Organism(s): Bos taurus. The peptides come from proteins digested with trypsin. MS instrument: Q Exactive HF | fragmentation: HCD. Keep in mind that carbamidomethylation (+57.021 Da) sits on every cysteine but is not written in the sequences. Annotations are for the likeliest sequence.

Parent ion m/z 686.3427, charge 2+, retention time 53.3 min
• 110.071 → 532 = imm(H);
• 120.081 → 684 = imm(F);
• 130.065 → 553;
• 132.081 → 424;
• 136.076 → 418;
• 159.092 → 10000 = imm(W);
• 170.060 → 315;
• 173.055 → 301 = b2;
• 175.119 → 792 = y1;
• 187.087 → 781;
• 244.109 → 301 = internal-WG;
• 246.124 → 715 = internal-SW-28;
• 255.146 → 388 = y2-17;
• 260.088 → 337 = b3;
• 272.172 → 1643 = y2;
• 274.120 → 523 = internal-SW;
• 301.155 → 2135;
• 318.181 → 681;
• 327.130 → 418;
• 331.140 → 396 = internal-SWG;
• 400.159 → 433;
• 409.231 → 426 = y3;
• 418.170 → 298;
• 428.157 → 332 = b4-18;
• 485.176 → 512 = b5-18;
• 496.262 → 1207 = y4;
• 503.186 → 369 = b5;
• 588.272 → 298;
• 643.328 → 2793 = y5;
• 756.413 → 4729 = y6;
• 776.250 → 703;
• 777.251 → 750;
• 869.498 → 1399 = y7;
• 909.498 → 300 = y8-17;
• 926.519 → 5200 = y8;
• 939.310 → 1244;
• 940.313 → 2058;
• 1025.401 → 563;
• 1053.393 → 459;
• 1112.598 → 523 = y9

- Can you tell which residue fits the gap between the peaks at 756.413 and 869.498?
  The gap equals 113.085 and corresponds to leucine or isoleucine (L/I), which has a residue mass of 113.084.

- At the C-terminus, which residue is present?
  Arginine (R)

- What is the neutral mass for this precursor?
  M = (m/z − 1.00728) × 2 = 1370.671 Da.

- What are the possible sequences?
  {"GDSWGILFSHPR": "secure, 99%"}